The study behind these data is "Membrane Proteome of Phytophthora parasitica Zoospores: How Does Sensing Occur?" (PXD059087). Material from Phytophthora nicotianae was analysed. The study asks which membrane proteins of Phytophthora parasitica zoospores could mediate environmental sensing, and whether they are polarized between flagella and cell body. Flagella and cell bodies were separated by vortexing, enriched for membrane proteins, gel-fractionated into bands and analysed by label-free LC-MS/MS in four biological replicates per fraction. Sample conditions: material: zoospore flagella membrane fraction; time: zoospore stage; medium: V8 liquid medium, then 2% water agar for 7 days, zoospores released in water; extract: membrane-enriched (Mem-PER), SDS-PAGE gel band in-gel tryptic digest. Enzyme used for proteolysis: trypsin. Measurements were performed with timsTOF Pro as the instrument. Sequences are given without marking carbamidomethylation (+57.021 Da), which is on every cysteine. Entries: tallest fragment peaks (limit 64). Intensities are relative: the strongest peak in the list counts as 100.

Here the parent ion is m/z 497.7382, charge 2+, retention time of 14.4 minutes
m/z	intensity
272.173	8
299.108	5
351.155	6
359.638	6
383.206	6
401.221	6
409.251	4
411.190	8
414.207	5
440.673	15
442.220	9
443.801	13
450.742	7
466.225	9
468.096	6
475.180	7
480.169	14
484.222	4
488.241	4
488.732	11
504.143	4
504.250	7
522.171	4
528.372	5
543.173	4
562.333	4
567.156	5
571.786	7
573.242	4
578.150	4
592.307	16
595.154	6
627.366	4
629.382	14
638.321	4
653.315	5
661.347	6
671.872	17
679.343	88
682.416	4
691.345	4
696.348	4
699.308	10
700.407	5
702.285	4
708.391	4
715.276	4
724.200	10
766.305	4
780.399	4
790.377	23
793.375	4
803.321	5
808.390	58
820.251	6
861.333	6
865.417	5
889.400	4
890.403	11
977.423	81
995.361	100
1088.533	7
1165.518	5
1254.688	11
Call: WESSTWAK 0.90
Monoisotopic mass: 993.4556 Da
Explained intensity: 27%
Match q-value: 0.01
Protein: 60S ribosomal protein L14-2 (AM587_10013705, W2FP08)
Residues: 88-95
Measured neutral mass: 993.462 Da
Stretches of unproven order: S4-K8
Labelled peaks:
272.173	8	unknown
299.108	5	unknown
351.155	6	unknown
359.638	6	unknown
383.206	6	unknown
401.221	6	unknown
409.251	4	unknown
411.190	8	unknown
414.207	5	unknown
440.673	15	unknown
442.220	9	unknown
443.801	13	unknown
450.742	7	unknown
466.225	9	unknown
468.096	6	unknown
475.180	7	unknown
480.169	14	unknown
484.222	4	unknown
488.241	4	y_4-NH3
488.732	11	prec-H2O^2
504.143	4	unknown
504.250	7	unknown
522.171	4	unknown
528.372	5	unknown
543.173	4	unknown
562.333	4	unknown
567.156	5	unknown
571.786	7	unknown
573.242	4	unknown
578.150	4	unknown
592.307	16	y_5
595.154	6	unknown
627.366	4	unknown
629.382	14	unknown
638.321	4	unknown
653.315	5	unknown
661.347	6	unknown
671.872	17	unknown
679.343	88	y_6
682.416	4	unknown
691.345	4	unknown
696.348	4	unknown
699.308	10	unknown
700.407	5	unknown
702.285	4	unknown
708.391	4	unknown
715.276	4	unknown
724.200	10	unknown
766.305	4	unknown
780.399	4	unknown
790.377	23	y_7-H2O
793.375	4	unknown
803.321	5	unknown
808.390	58	y_7
820.251	6	unknown
861.333	6	unknown
865.417	5	unknown
889.400	4	unknown
890.403	11	unknown
977.423	81	unknown
995.361	100	unknown
1088.533	7	unknown
1165.518	5	unknown
1254.688	11	unknown